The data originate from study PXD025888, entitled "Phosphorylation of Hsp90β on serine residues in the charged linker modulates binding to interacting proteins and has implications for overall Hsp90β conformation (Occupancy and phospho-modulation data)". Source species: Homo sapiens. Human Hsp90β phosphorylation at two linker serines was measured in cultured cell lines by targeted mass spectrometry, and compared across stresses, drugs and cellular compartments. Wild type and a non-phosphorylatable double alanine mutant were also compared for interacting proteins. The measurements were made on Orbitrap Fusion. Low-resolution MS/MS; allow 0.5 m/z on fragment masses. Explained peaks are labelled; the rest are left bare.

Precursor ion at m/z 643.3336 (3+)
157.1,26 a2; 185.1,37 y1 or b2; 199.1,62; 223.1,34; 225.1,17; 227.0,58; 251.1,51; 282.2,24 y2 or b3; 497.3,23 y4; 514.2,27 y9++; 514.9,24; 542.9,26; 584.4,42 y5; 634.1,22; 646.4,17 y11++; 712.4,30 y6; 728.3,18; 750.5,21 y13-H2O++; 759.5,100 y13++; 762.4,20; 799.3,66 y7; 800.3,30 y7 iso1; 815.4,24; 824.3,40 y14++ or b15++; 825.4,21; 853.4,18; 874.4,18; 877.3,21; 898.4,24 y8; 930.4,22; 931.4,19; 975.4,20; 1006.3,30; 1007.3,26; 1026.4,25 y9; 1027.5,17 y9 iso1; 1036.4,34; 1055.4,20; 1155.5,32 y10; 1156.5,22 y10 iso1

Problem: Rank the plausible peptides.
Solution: LAPEPEK(+8.01)EQVSQSSQPR(+10.01) - 99%

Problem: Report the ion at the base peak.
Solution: For m/z 759.5, the assignment is y13++: the last 13 residues (PEKEQVSQSSQPR), charge 2+.

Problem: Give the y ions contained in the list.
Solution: y4, y5, y6, y7, y8, y9, y10, y11 and y13.